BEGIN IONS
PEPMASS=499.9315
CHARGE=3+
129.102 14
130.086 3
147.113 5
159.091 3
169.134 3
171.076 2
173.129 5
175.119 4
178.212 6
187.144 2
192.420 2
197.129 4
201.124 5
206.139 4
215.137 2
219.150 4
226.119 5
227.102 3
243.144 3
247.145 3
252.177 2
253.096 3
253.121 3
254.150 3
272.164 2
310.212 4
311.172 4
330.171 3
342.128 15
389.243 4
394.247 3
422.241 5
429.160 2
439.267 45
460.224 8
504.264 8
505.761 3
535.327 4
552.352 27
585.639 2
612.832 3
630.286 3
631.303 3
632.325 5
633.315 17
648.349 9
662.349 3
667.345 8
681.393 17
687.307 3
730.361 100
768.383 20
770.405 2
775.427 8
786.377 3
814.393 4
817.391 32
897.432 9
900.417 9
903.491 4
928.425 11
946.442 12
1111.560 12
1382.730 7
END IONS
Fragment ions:
147.113,y1
389.243,y3
504.264,y4
633.315,y5
730.361,y6
817.391,y7
946.442,y8
243.144,b2
439.267,b4
552.352,b5
681.393,b6
129.102,y1-H2O
130.086,y1-NH3
928.425,y8-H2O
226.119,b2-NH3
422.241,b4-NH3
535.327,b5-NH3
667.345,b12-H2O 2+
169.134,int(PV-CO)
197.129,int(PV)
227.102,int(PE)
310.212,int(PVI)
311.172,int(NPV)
342.128,int(PED)
429.160,int(SPED)
Proposed sequence: KNPVIESPEDLEK
P(correct): 99%
Alternative assignments: none close
Elemental formula: C65H108N16O24 | Calculated monoisotopic mass: 1496.7722 Da | Precursor error: +0.3 ppm | Share of listed intensity explained: 66% | Backbone bonds with an ion: 9 of 12 | Residues whose order the peaks leave open: K1-N2, P3-V4, L11-E12

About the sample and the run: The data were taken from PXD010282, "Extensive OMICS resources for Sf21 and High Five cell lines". Species listed for the study: Spodoptera frugiperda and Trichoplusia ni. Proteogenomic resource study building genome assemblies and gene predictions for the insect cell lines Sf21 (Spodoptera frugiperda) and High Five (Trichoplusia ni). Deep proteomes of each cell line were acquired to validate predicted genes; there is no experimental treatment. Cleavage enzyme: trypsin. Note that fragments of known charge are reported as if singly charged.